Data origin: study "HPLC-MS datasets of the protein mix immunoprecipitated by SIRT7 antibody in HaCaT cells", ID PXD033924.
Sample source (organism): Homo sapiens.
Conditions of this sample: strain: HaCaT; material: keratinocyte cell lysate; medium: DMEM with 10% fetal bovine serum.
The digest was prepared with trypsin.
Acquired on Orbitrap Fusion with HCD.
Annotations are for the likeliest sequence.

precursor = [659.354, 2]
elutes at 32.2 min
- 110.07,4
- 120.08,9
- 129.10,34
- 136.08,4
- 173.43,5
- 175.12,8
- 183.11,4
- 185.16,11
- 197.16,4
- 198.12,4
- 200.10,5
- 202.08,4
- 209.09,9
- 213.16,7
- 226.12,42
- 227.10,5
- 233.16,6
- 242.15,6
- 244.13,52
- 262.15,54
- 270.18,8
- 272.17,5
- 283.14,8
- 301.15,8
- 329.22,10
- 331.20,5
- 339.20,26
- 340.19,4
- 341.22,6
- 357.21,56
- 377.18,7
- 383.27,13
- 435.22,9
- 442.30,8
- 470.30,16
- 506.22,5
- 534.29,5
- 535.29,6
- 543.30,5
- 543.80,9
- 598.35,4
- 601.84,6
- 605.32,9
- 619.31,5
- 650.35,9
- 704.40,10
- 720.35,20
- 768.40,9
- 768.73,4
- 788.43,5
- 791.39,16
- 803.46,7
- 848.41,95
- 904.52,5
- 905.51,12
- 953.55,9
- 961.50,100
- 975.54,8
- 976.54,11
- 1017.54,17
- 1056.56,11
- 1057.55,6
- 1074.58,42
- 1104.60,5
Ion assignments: 175.12 is y1, 262.15 is y2, 377.18 is y3, 506.22 is y4, 619.31 is y5, 720.35 is y6, 791.39 is y7, 848.41 is y8, 961.50 is y9, 1074.58 is y10, 601.84 is y11²⁺, 244.13 is b2, 357.21 is b3, 470.30 is b4, 598.35 is b6, 1056.56 is b10, 1057.55 is y10-NH3, 226.12 is b2-H2O, 227.10 is b2-NH3, 339.20 is b3-H2O, 340.19 is b3-NH3, 329.22 is a3, 442.30 is a4, 650.35 is prec-H2O²⁺, 242.15 is internal LGA
Sequence: DKILGATIEN[Deamidated]SR
Conf.: almost certain
Calculated mass: 1316.6936 Da | Matched intensity: 66% | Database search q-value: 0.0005 | Observed mass: 1316.693 Da | Order taken from the database: none